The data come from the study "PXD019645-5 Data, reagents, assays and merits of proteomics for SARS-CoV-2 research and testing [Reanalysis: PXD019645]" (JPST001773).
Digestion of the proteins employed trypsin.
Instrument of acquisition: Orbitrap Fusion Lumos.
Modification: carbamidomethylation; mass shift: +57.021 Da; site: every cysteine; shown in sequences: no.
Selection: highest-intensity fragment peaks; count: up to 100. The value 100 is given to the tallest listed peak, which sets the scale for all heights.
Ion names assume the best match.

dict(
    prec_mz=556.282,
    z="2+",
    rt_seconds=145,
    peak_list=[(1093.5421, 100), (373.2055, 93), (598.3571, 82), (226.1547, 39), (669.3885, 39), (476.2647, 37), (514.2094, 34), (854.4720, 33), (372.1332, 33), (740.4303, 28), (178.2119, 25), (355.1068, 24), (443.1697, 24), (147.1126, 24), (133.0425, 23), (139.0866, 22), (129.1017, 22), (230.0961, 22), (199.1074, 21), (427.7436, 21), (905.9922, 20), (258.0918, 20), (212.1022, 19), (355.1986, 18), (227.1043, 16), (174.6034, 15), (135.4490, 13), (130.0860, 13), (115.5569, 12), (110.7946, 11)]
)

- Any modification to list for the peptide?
  None to report.

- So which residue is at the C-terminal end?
  Lysine, K.

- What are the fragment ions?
  147.11 (y(1)) | 373.21 (y(3)) | 598.36 (y(5)) | 669.39 (y(6)) | 740.43 (y(7)) | 854.47 (y(8)) | 427.74 (y(8) 2+) | 476.26 (y(9) 2+) | 258.09 (b(2)) | 372.13 (b(3)) | 443.17 (b(4)) | 514.21 (b(5)) | 129.10 (y(1)-H2O) | 130.09 (y(1)-NH3) | 355.20 (y(3)-H2O) | 355.11 (b(3)-NH3) | 133.04 (a(1)) | 230.10 (a(2)) | 199.11 (internal PE-CO) | 212.10 (internal PN) | 226.15 (internal PK) | 227.10 (internal PE)

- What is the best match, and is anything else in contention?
  CPNAAPKPEK 99%

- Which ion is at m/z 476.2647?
  The annotation at m/z 476.2647 is y(9) 2+, which stands for the last 9 residues (PNAAPKPEK), charge 2+.

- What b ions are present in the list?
  b2, b3, b4 and b5.

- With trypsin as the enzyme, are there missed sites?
  Zero.